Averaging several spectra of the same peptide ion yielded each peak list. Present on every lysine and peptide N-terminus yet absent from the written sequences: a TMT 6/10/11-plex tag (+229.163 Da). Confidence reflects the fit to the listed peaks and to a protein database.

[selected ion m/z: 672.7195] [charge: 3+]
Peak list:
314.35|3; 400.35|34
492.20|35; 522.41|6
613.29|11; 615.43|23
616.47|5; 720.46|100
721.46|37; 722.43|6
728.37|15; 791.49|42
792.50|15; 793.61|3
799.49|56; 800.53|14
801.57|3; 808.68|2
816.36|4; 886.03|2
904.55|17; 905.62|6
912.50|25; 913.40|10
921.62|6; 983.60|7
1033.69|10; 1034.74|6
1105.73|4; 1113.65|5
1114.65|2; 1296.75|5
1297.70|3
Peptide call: AAQDIALAELAPTHPIR (0.99)
Chemical formula: C87[13C]4H151N24[15N]O26 | Calculated mass: 2015.1367 Da | Share of listed intensity explained: 93% | Order not shown by the fragments: A1-D4, L7-A8, P12-T13, P15-I16
Identified fragments:
522.41 → y4
720.46 → y6
791.49 → y7
904.55 → y8
1033.69 → y9
615.43 → b4
728.37 → b5
799.49 → b6
400.35 → b6 2+
983.60 → b8
492.20 → b8 2+
613.29 → b10 2+
1296.75 → b11
816.36 → b14 2+
921.62 → b16 2+
912.50 → b7 or b16-H2O 2+
616.47 → b4 iso1
721.46 → y6 iso1
792.50 → y7 iso1
800.53 → b6 iso1
905.62 → y8 iso1
1034.74 → y9 iso1
1297.70 → b11 iso1

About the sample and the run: Taxon: Zea mays. Fragmentation: CID. Fragment masses are of low resolution, good to about 0.5 m/z.